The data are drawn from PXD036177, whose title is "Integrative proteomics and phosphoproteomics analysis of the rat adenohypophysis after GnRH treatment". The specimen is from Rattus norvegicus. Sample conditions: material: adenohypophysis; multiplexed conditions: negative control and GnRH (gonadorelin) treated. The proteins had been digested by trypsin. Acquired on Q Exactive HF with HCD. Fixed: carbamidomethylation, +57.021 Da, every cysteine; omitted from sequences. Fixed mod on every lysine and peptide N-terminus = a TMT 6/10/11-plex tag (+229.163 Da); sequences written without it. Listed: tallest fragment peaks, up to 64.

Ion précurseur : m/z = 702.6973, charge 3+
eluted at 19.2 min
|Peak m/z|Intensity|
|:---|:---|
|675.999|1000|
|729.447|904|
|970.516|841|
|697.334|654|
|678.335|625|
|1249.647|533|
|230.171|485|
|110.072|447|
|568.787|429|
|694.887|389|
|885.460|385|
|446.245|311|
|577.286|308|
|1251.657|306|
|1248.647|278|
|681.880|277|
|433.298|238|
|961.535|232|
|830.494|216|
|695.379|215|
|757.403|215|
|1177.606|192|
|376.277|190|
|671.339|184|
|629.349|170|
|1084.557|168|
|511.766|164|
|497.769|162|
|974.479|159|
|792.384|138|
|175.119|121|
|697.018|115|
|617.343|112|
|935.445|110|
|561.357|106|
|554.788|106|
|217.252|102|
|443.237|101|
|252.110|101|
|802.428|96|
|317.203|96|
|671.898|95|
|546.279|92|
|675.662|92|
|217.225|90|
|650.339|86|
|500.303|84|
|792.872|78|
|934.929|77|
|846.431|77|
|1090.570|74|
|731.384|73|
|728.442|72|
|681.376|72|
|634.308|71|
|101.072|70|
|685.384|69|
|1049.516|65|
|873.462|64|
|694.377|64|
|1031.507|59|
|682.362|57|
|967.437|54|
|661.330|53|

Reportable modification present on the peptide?
The answer is no.

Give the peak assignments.
ion	m/z
y9	970.516
cleaved tag	230.171
immonium H	110.072
b8++	568.787
b6	885.460
b5	757.403
b4	629.349
y10	1084.557
b7++	511.766
y1	175.119
prec-NH3+++	697.018
y5	617.343
y7	802.428
b3	500.303
y6	731.384
immonium Q	101.072
y8	873.462

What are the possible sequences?
AQAEQQHNPAANPTMIR
Estimated probability: 99%
Could also be: none

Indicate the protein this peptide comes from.
CCR4-NOT transcription complex, subunit 1 (Cnot1, G3V7M0), residues 1913 to 1929.

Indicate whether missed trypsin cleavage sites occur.
No, none.